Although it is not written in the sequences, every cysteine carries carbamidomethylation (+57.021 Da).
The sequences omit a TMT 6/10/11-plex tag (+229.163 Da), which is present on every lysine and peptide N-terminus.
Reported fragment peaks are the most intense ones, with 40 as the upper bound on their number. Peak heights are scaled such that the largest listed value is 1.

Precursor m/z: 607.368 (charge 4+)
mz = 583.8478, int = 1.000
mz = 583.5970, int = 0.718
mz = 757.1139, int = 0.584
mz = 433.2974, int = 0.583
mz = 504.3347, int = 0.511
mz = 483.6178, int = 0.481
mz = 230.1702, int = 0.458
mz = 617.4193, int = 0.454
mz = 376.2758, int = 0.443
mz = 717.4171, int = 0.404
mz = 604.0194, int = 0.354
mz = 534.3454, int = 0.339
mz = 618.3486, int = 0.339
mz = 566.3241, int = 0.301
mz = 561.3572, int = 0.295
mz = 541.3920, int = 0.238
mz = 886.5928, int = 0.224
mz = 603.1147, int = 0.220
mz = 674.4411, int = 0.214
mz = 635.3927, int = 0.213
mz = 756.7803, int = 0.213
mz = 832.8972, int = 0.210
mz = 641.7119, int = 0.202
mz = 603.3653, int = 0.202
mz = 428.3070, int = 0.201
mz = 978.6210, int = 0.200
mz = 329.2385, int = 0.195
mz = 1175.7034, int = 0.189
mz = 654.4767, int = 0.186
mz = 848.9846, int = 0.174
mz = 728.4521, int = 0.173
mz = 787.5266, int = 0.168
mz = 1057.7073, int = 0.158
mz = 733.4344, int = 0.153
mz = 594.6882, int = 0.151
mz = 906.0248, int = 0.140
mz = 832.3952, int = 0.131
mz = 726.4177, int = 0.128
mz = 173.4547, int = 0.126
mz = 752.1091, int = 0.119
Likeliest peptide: MKEEKDFTILQK
Estimated probability: 90%
Alternatives: none close
Modifications: only the fixed ones
Chemical formula: C99[13C]16H192N20[15N]4O29S
Calculated monoisotopic mass: 2425.4426 Da
Intensity explained: 34%
Bonds covered: 5 of 11
Source protein: Outer dense fiber protein 2 (ODF2, Q5BJF6)
Position in protein: 186-197
Species: Homo sapiens
Neutral mass: 2425.443 Da
Order taken from the database: M1-D6, F7-T8
Identified fragments: intact tag = 230.17, y1 = 376.28, b6^3+ = 483.62, y2 = 504.33, b8^3+ = 566.32, precursor-NH3^4+ = 603.11, precursor-NH3^4+ M+1 = 603.37, b9^3+ = 604.02, y3 = 617.42, b10^3+ = 641.71, b8^2+ = 848.98, y6 = 978.62

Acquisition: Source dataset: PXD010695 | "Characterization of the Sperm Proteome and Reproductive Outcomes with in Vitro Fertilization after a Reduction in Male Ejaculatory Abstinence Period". Origin (species): Homo sapiens. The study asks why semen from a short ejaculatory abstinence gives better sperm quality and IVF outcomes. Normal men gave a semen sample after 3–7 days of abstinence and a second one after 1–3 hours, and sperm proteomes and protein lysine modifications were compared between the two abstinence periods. Sample details: material: sperm from semen; clinical group: normal. The digestion used trypsin. Mass spectrometer Orbitrap Fusion, fragmentation HCD.